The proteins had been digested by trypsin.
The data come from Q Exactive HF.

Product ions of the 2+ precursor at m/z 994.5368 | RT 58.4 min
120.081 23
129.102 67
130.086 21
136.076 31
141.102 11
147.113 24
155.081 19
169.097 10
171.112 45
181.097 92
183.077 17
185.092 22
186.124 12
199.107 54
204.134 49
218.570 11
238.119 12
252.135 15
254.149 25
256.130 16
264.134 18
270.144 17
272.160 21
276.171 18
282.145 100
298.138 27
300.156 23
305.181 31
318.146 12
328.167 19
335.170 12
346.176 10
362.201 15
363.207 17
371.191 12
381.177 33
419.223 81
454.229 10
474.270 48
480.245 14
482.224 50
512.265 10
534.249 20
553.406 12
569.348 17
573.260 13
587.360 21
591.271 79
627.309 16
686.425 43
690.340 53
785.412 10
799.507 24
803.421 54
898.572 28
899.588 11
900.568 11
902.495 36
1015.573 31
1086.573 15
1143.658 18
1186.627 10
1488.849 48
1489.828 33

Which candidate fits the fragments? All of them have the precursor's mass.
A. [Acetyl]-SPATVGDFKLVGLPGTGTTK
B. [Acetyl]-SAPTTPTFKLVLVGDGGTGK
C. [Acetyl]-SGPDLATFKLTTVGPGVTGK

B

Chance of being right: 99%
Ions assigned:
| m/z | ion |
|---|---|
| 120.081 | F immonium |
| 129.102 | y1-H2O |
| 130.086 | y1-NH3 |
| 141.102 | internal AP-CO |
| 147.113 | y1 |
| 169.097 | internal AP |
| 171.112 | internal PT-CO |
| 181.097 | internal PT-H2O |
| 183.077 | b2-H2O |
| 186.124 | y2-H2O |
| 199.107 | internal PT |
| 204.134 | y2 |
| 270.144 | a3 |
| 276.171 | internal FK |
| 282.145 | internal PTT-H2O |
| 298.138 | b3 |
| 300.156 | internal PTT |
| 305.181 | y3 |
| 346.176 | internal PTF |
| 362.201 | y4 |
| 371.191 | internal APTT |
| 381.177 | b4-H2O |
| 419.223 | y5 |
| 474.270 | internal PTFK |
| 482.224 | b5-H2O |
| 534.249 | y6 |
| 573.260 | y7-H2O |
| 591.271 | y7 |
| 686.425 | internal PTFKLV |
| 690.340 | y8 |
| 785.412 | y9-H2O |
| 803.421 | y9 |
| 902.495 | y10 |
| 1015.573 | y11 |
| 1086.573 | b10 |
| 1143.658 | y12 |
| 1488.849 | y15 |